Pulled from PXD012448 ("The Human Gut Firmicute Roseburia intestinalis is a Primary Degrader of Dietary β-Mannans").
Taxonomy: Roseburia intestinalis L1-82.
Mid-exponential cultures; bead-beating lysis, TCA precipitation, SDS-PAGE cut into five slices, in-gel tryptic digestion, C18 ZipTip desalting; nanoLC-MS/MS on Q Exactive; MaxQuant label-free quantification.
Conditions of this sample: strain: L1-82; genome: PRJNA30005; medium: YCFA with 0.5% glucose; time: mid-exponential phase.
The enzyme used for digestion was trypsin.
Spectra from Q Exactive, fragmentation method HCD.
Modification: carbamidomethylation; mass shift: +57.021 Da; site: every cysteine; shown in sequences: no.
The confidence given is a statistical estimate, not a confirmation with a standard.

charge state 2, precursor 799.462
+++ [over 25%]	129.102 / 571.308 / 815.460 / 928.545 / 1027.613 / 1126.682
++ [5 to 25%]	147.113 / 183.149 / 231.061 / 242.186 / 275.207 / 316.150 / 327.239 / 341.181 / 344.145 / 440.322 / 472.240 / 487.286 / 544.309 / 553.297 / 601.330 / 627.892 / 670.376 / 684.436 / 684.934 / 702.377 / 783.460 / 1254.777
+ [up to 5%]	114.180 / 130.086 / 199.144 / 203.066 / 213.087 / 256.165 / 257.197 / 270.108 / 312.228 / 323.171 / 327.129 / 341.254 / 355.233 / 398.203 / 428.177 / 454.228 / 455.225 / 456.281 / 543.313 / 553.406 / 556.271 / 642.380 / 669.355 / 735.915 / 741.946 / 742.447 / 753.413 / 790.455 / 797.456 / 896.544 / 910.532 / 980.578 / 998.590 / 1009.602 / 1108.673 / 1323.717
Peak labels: y1+ +K = 147.113 | y2+ +K = 275.207 | y4+ +PD = 487.286 | y5+ +G = 544.309 | y6+ +G = 601.330 | y7+ +T = 702.377 | y8+ +L = 815.460 | y9+ +I = 928.545 | y10+ +V = 1027.613 | y11+ +V = 1126.682 | y12+ +K = 1254.777 | y12++ = 627.892 | y13++ +I = 684.436 | y14++ +D = 741.946 | b2+ +DD = 231.061 | b3+ +I = 344.145 | b4+ +K = 472.240 | b5+ +V = 571.308 | b6+ +V = 670.376 | b7+ +I = 783.460 | b8+ +L = 896.544 | b13+ = 1323.717 | y1-H2O+ = 129.102 | y1-NH3+ = 130.086 | y2-H2O+ = 257.197 | y8-H2O+ = 797.456 | y9-H2O+ = 910.532 | y10-H2O+ = 1009.602 | y11-H2O+ = 1108.673 | b4-H2O+ = 454.228 | b5-H2O+ = 553.297 | a2+ = 203.066 | a3+ = 316.150 | a5+ = 543.313 | a6+ = 642.380 | prec-H2O++ = 790.455 | VV internal = 199.144 | PD internal = 213.087 | IK internal = 242.186 | GPD internal = 270.108 | VVI internal = 312.228 | GGPD internal = 327.129 | KVV internal = 327.239 | PDK internal = 341.181 | IKV internal = 341.254 | GPDK internal = 398.203 | IKVV internal = 440.322 | DIKV internal = 456.281 | y13++ iso1 = 684.934 | y14++ iso1 = 742.447
Peptide: DDIKVVILTGGPDKK
Assignment confidence: 0.99
PTMs: none
Molecular formula: C71H124N18O23
Explained intensity: 93%
Bond coverage: 13 of 14
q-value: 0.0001
From protein: short-chain-enoyl-CoA hydratase (crt, C7G753)
Protein's organism: Roseburia intestinalis
Order not fixed by the main ion series: P12-D13